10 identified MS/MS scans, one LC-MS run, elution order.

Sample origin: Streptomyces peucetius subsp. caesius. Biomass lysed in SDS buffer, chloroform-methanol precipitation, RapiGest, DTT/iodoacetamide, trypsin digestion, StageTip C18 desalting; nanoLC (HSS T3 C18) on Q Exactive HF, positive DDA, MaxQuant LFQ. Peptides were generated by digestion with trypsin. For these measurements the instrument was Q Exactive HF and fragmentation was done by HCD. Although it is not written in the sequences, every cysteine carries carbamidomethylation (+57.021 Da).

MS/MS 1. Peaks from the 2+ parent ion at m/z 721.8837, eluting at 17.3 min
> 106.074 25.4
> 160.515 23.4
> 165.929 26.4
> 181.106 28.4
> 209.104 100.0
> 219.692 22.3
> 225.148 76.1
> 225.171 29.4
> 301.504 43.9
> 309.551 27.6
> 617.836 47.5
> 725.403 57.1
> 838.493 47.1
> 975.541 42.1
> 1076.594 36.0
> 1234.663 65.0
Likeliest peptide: AHSATHLTHQALR
ID confidence: 90%
Lower-ranked matches: none in contention
Peak annotations: 209.104: b2, 1234.663: y11, 725.403: y6, 617.836: y11++, 838.493: y7, 975.541: y8, 1076.594: y9, 181.106: a2

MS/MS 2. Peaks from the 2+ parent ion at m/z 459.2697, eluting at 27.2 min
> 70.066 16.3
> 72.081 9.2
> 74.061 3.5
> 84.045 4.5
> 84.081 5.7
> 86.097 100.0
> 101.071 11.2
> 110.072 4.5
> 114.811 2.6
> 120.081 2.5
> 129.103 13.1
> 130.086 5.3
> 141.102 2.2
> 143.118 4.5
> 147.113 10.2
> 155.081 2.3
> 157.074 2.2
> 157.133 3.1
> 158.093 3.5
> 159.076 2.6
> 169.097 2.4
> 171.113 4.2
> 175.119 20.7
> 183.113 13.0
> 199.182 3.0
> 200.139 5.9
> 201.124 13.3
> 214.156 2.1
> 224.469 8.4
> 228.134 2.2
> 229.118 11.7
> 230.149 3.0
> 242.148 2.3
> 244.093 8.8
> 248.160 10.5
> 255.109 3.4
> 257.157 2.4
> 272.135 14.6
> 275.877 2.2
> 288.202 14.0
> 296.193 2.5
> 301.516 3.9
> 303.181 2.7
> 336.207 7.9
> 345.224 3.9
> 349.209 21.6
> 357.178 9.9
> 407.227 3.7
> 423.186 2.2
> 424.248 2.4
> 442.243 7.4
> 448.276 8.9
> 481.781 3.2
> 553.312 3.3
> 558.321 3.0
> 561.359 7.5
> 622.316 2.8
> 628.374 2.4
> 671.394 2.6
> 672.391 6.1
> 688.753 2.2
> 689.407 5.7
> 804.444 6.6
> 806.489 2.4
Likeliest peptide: LDQLVTTK
ID confidence: 99%
Lower-ranked matches: none in contention
Peak annotations: 86.097: imm(L/I), 349.209: y3, 201.124: a2, 129.103: y1-H2O, 229.118: b2, 101.071: imm(Q), 248.160: y2, 147.113: y1, 357.178: b3, 72.081: imm(V), 448.276: y4, 244.093: internal DQ, 336.207: y6-H2O++, 561.359: y5, 804.444: y7, 672.391: y6-NH3, 84.081: imm(K-NH3), 130.086: y1-NH3, 84.045: imm(Q-NH3), 74.061: imm(T), 230.149: y2-H2O, 242.148: internal QL, 214.156: internal QL-CO

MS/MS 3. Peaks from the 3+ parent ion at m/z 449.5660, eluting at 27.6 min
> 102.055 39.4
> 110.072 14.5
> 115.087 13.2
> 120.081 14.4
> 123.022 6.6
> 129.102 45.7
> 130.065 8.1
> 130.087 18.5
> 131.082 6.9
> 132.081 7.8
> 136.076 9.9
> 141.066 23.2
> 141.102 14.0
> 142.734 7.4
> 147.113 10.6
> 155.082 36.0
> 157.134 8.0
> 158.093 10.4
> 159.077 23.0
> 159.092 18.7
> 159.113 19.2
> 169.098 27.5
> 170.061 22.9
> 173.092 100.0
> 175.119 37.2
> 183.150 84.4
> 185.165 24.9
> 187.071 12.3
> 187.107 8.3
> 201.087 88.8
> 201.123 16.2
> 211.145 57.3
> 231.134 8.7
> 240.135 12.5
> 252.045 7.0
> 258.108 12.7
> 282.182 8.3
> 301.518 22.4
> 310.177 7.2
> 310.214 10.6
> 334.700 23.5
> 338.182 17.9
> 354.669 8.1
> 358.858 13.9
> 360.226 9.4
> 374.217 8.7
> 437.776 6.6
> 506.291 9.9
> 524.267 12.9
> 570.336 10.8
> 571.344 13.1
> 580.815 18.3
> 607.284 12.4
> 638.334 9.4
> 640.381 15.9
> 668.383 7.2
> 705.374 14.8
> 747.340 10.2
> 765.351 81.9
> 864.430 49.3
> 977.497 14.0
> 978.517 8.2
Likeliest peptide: ADLARDPSFQAR
ID confidence: 90%
Lower-ranked matches: none in contention
Peak annotations: 175.119: y1, 159.077: a2, 580.815: y10++, 705.374: y6, 120.081: imm(F), 524.267: y9++, 187.071: b2, 158.093: y1-NH3, 638.334: y11++, 374.217: y3

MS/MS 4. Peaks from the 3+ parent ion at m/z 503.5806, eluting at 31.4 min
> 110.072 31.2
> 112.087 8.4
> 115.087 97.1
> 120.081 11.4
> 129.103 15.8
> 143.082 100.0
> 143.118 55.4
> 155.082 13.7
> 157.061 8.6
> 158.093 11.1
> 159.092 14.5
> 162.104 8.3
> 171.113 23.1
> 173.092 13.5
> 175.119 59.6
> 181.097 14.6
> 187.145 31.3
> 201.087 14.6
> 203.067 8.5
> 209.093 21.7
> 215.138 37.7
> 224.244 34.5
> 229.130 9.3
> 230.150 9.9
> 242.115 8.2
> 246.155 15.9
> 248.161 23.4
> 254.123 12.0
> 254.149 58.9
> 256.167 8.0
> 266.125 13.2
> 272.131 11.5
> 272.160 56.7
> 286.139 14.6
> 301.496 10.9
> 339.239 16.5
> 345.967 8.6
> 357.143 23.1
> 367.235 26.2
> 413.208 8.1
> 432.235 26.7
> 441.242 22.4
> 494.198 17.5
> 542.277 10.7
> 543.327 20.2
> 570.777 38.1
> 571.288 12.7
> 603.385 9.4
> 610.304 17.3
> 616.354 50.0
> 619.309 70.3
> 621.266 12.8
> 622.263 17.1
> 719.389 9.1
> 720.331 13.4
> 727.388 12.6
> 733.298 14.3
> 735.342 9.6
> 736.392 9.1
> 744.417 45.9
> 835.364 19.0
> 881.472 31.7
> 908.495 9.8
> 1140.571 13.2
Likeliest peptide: AAEPGSDHQLAWAR
ID confidence: 99%
Lower-ranked matches: none in contention
Peak annotations: 143.082: b2, 115.087: a2, 619.309: y11++, 175.119: y1, 616.354: y5, 744.417: y6, 570.777: y10++, 881.472: y7, 110.072: imm(H), 432.235: y3, 357.143: internal PGSD, 441.242: y7++, 494.198: internal PGSDH, 610.304: y11-H2O++, 622.263: internal PGSDHQ, 246.155: y2, 201.087: internal AE, 159.092: imm(W), 155.082: internal PG, 173.092: internal AE-CO, 266.125: internal HQ, 1140.571: y10, 727.388: y6-NH3, 158.093: y1-NH3, 542.277: y9++, 229.130: y2-NH3, 203.067: internal SD, 112.087: imm(R-NH3), 242.115: internal PGS, 413.208: y11+++

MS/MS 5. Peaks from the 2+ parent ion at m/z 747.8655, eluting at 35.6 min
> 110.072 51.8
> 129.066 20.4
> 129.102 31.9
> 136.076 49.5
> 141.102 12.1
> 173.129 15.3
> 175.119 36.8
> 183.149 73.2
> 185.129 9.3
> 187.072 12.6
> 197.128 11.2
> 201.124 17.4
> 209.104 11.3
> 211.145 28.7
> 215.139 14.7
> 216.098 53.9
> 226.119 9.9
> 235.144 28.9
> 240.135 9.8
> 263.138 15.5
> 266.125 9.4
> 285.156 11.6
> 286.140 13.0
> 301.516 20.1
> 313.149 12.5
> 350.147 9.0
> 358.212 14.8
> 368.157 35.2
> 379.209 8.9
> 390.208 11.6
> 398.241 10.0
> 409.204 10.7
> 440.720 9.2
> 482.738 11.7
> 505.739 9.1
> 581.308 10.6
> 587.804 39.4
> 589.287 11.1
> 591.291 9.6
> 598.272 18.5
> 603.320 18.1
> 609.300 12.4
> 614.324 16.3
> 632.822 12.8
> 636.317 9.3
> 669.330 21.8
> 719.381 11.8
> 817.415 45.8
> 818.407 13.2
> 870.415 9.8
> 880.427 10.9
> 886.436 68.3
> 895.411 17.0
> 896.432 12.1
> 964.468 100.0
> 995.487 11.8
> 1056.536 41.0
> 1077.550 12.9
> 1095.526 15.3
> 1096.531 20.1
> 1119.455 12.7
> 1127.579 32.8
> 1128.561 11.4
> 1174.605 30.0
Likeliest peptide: TEHAGLPFGIHCR
ID confidence: 90%
Lower-ranked matches: none in contention
Peak annotations: 886.436: y7, 110.072: imm(H), 1056.536: y9, 175.119: y1, 368.157: b3, 1127.579: y10, 358.212: internal LPF, 632.822: y11++, 609.300: b6, 581.308: a6, 591.291: b6-H2O, 266.125: internal HAG, 350.147: b3-H2O, 379.209: internal HAGL

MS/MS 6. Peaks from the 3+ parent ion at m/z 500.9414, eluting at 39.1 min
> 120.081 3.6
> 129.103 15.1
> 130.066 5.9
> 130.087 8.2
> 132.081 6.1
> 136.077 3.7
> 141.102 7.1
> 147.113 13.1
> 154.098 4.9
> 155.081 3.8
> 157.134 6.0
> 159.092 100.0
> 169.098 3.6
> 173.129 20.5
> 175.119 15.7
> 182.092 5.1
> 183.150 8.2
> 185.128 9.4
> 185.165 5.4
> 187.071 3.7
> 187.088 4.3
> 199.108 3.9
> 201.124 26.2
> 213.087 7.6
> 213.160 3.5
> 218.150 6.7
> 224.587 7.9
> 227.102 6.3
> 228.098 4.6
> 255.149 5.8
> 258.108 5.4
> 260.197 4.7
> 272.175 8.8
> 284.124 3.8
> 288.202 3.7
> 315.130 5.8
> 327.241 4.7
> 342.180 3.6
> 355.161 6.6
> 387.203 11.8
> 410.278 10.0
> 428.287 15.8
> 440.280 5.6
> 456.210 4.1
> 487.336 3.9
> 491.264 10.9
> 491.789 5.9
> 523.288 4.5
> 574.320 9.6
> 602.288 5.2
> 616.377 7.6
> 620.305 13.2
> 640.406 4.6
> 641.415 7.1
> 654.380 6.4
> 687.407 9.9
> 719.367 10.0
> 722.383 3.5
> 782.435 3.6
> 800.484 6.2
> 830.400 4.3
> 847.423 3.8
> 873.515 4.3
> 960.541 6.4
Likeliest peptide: KVVTPEQVESWAK
ID confidence: 99%
Lower-ranked matches: none in contention
Peak annotations: 159.092: imm(W), 201.124: y2-NH3, 428.287: b4, 129.103: y1-H2O, 620.305: y5, 147.113: y1, 387.203: y3-NH3, 491.264: y4, 410.278: b4-H2O, 719.367: y6, 130.087: y1-NH3, 218.150: y2, 355.161: internal PEQ, 654.380: b6, 227.102: internal PE, 258.108: internal EQ, 602.288: y5-H2O, 327.241: b3, 830.400: y7-NH3, 456.210: internal TPEQ, 199.108: internal TP, 847.423: y7, 782.435: b7

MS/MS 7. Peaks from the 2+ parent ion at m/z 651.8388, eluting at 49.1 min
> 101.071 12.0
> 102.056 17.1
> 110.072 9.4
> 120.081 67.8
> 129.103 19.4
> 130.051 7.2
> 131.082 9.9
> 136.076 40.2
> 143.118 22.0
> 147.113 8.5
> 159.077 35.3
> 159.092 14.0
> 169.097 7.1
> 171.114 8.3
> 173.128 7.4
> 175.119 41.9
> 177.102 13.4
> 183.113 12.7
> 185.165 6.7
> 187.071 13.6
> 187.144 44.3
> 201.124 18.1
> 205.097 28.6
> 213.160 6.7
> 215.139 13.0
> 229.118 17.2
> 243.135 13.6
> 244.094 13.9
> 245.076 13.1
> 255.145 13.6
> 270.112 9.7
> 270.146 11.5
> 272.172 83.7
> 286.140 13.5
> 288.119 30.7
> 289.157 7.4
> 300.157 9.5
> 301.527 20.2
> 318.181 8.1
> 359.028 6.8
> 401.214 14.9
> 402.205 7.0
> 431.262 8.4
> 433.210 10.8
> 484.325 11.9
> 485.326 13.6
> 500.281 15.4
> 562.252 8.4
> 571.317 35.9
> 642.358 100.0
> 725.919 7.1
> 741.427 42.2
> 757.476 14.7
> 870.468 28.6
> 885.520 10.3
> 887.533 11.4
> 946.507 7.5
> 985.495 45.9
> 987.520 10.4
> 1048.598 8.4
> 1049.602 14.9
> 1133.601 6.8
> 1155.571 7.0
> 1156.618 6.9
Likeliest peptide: FGLDEVAAVEPR
ID confidence: 99%
Lower-ranked matches: none in contention
Peak annotations: 642.358: y6, 272.172: y2, 120.081: imm(F), 985.495: y9, 741.427: y7, 175.119: y1, 571.317: y5, 870.468: y8, 205.097: b2, 143.118: internal GL-CO, 201.124: internal LD-CO, 229.118: internal LD, 102.056: imm(E), 500.281: y4, 401.214: y3, 255.145: y2-NH3, 286.140: internal GLD, 177.102: a2, 245.076: internal DE, 433.210: b4, 300.157: internal EVA, 562.252: b5, 171.114: internal GL, 318.181: b3

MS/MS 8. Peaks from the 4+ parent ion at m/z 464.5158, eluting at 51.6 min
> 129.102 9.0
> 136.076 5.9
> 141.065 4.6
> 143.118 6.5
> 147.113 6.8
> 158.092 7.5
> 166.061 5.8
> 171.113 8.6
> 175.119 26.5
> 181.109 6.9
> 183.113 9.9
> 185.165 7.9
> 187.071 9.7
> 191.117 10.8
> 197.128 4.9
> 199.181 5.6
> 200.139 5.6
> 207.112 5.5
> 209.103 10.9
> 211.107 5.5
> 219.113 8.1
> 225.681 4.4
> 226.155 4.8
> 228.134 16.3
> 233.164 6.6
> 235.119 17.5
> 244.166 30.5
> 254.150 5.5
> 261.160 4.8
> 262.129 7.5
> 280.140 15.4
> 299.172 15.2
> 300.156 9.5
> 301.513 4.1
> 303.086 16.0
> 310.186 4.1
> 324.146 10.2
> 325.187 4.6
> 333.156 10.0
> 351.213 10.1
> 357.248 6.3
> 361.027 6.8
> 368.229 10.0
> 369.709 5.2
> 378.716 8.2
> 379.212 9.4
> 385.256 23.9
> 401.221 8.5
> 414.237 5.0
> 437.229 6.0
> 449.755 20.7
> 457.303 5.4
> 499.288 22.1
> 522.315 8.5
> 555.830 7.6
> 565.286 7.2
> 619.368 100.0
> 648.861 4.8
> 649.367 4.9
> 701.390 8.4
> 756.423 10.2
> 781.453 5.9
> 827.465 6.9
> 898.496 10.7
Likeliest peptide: LNAFLGEIVAAHPHPIR
ID confidence: 99%
Lower-ranked matches: none in contention
Peak annotations: 619.368: y5, 175.119: y1, 385.256: y3, 499.288: y9++, 449.755: y8++, 235.119: internal HP, 228.134: b2, 280.140: internal AAH, 299.172: b3, 209.103: internal AH, 191.117: internal AF-CO, 898.496: y8, 756.423: y6, 368.229: y3-NH3, 333.156: internal NAF, 187.071: internal GE, 300.156: internal LGE, 379.212: internal VAAH, 171.113: internal LG, 522.315: y4, 378.716: y6++, 219.113: internal AF, 555.830: y10++, 158.092: y1-NH3, 181.109: internal AH-CO, 827.465: y7, 233.164: internal FL-CO, 143.118: internal LG-CO, 200.139: a2, 211.107: b2-NH3, 414.237: y7++, 649.367: y12++ M+1, 261.160: internal FL, 648.861: y12++, 310.186: y5++

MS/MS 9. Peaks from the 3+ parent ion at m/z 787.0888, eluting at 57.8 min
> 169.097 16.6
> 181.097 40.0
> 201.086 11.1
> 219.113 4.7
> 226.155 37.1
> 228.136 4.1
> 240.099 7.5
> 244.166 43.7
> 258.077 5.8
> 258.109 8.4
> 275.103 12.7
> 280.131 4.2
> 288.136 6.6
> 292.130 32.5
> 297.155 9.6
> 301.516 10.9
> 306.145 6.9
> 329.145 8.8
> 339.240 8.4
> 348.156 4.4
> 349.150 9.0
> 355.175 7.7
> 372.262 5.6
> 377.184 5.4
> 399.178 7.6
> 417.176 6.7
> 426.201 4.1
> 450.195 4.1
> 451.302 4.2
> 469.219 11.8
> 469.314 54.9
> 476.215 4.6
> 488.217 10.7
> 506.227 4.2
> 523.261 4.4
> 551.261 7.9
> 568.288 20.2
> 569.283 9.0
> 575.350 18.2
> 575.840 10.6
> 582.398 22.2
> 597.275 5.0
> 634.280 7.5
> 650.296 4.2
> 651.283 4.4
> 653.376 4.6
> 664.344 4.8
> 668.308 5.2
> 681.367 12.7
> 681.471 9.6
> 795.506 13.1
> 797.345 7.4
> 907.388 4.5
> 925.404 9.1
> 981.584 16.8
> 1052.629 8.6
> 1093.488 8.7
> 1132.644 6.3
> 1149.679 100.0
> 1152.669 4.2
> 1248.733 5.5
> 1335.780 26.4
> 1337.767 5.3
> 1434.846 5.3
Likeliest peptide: YQGTFAEQVSVPAWNVLPKPK
ID confidence: 99%
Lower-ranked matches: none in contention
Peak annotations: 1149.679: y10, 469.314: y4, 244.166: y2, 226.155: y2-H2O, 292.130: b2, 1335.780: y12, 582.398: y5, 568.288: internal PAWNV, 575.350: y10++, 981.584: y8, 169.097: internal PA, 795.506: y7, 275.103: b2-NH3, 469.219: internal PAWN, 201.086: internal AE, 681.471: y6, 925.404: b8, 349.150: b3, 329.145: internal AEQ, 1093.488: b10-H2O, 1052.629: y9, 258.109: internal EQ, 339.240: internal LPK, 355.175: internal PAW, 240.099: internal EQ-H2O, 797.345: b7, 306.145: internal GTF, 288.136: internal GTF-H2O, 1132.644: y10-NH3, 372.262: y3, 1248.733: y11, 377.184: internal GTFA, 1434.846: y13, 668.308: b6, 597.275: b5, 219.113: internal FA, 476.215: internal FAEQ, 907.388: b8-H2O, 348.156: internal FAE, 651.283: b6-NH3, 650.296: b6-H2O, 451.302: y4-H2O, 228.136: internal QV, 450.195: b4

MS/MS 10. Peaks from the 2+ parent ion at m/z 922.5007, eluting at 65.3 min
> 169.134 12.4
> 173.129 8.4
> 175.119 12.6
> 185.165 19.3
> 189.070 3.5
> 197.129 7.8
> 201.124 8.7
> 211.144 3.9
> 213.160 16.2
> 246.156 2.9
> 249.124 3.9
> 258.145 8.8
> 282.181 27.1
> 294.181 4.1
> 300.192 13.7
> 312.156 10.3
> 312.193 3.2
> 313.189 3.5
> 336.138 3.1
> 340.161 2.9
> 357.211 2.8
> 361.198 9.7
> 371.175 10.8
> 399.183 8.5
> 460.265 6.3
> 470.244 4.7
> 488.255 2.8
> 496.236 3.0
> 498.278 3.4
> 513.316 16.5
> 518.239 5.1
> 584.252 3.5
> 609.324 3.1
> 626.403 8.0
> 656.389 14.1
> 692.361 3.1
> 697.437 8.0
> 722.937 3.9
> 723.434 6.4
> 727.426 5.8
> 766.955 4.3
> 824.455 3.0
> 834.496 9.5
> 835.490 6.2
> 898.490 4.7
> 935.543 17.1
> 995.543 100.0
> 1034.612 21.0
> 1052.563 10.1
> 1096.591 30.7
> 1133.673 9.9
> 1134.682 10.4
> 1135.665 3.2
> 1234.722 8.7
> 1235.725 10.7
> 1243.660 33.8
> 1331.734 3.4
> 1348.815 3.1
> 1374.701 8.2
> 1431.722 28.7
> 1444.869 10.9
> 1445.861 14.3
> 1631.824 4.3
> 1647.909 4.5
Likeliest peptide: VISIGMFTPGNAPVVWR
ID confidence: 99%
Lower-ranked matches: none in contention
Peak annotations: 995.543: y9, 1243.660: y11, 1096.591: y10, 1431.722: y13, 282.181: b3-H2O, 185.165: a2, 213.160: b2, 656.389: y5, 300.192: b3, 175.119: y1, 169.134: internal PV-CO, 361.198: y2, 258.145: internal SIG, 201.124: internal IS, 173.129: internal IS-CO, 1374.701: y12, 197.129: internal PV, 460.265: y3, 727.426: y6, 898.490: y8, 1631.824: y15, 249.124: internal FT, 189.070: internal GM, 498.278: y9++, 336.138: internal GMF, 340.161: internal PGNA